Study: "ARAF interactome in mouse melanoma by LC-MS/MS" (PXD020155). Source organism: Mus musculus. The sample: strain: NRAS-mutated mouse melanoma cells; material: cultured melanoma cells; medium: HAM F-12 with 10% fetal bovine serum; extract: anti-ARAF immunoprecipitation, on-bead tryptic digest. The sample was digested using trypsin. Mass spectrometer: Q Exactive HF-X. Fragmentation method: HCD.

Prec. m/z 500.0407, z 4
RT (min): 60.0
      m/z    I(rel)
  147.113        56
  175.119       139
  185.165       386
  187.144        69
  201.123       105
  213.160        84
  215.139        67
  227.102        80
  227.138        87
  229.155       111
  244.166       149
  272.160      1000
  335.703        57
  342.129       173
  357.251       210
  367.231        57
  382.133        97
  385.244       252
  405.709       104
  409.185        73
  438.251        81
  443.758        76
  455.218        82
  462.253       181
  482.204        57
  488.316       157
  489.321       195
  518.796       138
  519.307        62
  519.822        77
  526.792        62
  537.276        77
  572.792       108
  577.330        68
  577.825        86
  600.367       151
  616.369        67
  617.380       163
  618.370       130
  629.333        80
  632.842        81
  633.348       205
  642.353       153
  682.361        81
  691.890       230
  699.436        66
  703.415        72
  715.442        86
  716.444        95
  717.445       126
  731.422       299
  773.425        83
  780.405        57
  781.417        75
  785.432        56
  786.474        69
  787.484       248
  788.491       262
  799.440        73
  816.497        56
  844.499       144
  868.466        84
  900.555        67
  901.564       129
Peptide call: IGARVYALPEDLVEVKPK
Conf.: probable
Mass error: -1.0 ppm; Intensity explained: 13%; Backbone bonds with an ion: 6 of 17; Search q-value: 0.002; From protein: Plastin-3 (Pls3, Q99K51); Location: 596-613; Species: Mus musculus; Measured neutral mass: 1996.134 Da
What each peak is: 147.113 (y1 +K), 244.166 (y2 +P), 600.367 (y5 +EVK), 699.436 (y6 +V), 577.330 (y10 2+), 731.422 (b7), 844.499 (b8 +L), 227.138 (y2-NH3), 526.792 (b10-H2O 2+)